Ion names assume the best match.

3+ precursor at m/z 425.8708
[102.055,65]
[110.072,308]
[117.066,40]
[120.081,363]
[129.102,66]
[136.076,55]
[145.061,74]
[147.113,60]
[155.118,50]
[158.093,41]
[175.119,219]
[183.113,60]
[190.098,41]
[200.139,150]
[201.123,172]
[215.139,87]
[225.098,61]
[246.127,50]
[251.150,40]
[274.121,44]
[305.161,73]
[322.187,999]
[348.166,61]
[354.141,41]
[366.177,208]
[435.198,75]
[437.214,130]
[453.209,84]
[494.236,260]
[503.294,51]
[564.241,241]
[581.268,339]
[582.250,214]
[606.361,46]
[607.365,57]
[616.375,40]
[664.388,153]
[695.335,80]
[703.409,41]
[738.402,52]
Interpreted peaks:
  175.119 y1
  322.187 y2
  437.214 y3
  494.236 y4
  581.268 y5
  366.177 b3
  453.209 b4
  582.250 b5
  695.335 b6
  158.093 y1-17
  305.161 y2-17
  435.198 b4-18
  564.241 b5-18
  201.123 a2
  117.066 internal-SG-28
  145.061 internal-SG
  225.098 internal-HS
  251.150 internal-LH
  354.141 internal-HSE
  102.055 immonium E
  110.072 immonium H
  120.081 immonium F
Putative IDs:
1) DLHSELSGDFR 99%
PTMs: none | Chemical formula: C54H82N16O20 | Calculated monoisotopic mass: 1274.5891 Da | Precursor mass error: +1.1 ppm | Matched intensity: 78% | Cleavages seen: 8 of 10 | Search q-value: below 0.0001 | Organism: Dicentrarchus labrax

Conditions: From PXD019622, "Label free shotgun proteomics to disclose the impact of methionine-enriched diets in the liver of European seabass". In terms of species, the sample is from Dicentrarchus labrax. Conditions of this sample: material: liver; time: 85 days of feeding. The protease here was trypsin. The mass spectrometer was Q Exactive.